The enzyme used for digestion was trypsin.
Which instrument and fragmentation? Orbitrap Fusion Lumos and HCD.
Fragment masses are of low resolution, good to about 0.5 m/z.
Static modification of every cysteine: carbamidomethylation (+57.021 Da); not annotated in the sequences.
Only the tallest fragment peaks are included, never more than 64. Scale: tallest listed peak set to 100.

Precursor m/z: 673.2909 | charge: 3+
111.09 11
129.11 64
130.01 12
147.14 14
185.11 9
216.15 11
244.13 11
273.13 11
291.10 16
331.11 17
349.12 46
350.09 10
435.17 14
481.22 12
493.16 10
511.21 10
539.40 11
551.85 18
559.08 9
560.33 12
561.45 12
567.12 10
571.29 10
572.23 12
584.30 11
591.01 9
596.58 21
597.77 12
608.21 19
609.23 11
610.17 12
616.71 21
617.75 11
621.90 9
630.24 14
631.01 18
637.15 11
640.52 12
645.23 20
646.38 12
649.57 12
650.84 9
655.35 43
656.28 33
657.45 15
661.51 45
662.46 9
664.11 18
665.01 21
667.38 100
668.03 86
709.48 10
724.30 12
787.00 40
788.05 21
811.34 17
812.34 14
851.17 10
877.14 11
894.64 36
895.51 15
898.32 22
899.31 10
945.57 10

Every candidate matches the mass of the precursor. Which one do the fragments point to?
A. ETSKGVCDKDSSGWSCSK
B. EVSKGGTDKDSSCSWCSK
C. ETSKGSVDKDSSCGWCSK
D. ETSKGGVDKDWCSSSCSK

Select A (ETSKGVCDKDSSGWSCSK).

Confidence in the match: 99%
Fragment matches:
mz,ion
667.38,y(5)
129.11,y(1)-H2O
787.00,y(14)^2
894.64,y(16)^2
898.32,y(8)
811.34,y(7)
147.14,y(1)
481.22,y(4)
724.30,y(6)
216.15,y(2)-H2O
584.30,b(6)-H2O
899.31,y(8) 13C
851.17,y(15)^2
571.29,y(10)^2